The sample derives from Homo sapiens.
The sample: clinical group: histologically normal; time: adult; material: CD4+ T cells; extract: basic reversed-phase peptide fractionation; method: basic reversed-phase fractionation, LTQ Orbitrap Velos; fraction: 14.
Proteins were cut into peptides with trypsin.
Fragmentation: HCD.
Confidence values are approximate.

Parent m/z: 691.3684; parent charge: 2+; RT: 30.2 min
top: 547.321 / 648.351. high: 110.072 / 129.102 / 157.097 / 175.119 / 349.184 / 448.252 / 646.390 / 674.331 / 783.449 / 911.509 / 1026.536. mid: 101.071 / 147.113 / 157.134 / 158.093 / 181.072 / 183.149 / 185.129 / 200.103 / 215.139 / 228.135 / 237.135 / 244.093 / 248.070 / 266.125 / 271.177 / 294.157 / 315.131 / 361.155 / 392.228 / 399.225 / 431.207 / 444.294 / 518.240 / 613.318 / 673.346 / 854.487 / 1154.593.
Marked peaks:
175.119: y1 +R
349.184: y3 +SS
448.252: y4 +V
547.321: y5 +V
646.390: y6 +V
783.449: y7 +H
392.228: y7++
854.487: y8 +A
911.509: y9 +G
1026.536: y10 +D
1154.593: y11 +Q
613.318: y12++ +A
157.097: b1 +[Carbamyl]-L
228.135: b2 +A
158.093: y1-NH3
129.102: a1
200.103: internal AQ
237.135: internal HV
244.093: internal QD
266.125: internal GAH
315.131: internal AQD
101.071: imm Q
110.072: imm H
Assignment: [Carbamyl]-LAQDGAHVVVSSR - 0.99
Calculated mass: 1380.7110 Da | Error: +8.2 ppm | Matched intensity: 65% | Protein match: Dehydrogenase/reductase SDR family member 4 (DHRS4, Q9BTZ2) | Location: 52-64 | Measured neutral mass: 1380.722 Da | Residues the ladder does not order: none